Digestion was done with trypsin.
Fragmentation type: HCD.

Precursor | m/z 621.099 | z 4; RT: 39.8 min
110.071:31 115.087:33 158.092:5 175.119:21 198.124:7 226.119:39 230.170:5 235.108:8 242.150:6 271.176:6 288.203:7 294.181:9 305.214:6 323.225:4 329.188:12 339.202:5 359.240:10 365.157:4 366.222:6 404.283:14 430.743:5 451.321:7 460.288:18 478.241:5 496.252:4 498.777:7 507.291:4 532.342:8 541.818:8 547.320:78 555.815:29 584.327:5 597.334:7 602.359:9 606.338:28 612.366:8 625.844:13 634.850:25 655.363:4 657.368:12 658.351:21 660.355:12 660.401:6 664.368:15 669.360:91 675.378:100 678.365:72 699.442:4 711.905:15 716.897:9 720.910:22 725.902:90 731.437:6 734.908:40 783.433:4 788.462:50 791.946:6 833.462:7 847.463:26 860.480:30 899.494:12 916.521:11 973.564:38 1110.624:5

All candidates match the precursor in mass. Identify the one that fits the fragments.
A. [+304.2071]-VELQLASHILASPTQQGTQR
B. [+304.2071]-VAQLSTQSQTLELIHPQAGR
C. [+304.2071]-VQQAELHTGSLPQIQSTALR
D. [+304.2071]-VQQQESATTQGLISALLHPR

Answer: C ([+304.2071]-VQQAELHTGSLPQIQSTALR). A count of matched b and y ions gives 2 for A, 2 for B, 23 for C and 6 for D.

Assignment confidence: confident
Assigned peaks: y1 at 175.12, y2 at 288.20, y3 at 359.24, y4 at 460.29, y5 at 547.32, y6 at 675.38, y7 at 788.46, y8 at 916.52, y9^2 at 507.29, b1 at 404.28, b2 at 532.34, b3 at 660.40, b4 at 731.44, b5 at 860.48, b6 at 973.56, b7 at 1110.62, b7^2 at 555.82, b8^2 at 606.34, b9^2 at 634.85, b10^2 at 678.37, b11^2 at 734.91, b12^2 at 783.43, b13^2 at 847.46, y1-17 at 158.09, y2-17 at 271.18, y6-18 at 657.37, y6-17 at 658.35, y6-18^2 at 329.19, y8-17 at 899.49, y9-17^2 at 498.78, b8-18^2 at 597.33, b9-18^2 at 625.84, b10-18^2 at 669.36, b11-18^2 at 725.90, int. PQ-28 at 198.12, int. PQ at 226.12, int. QI at 242.15, int. LPQ at 339.20, imm(H) at 110.07, tag ion at 305.21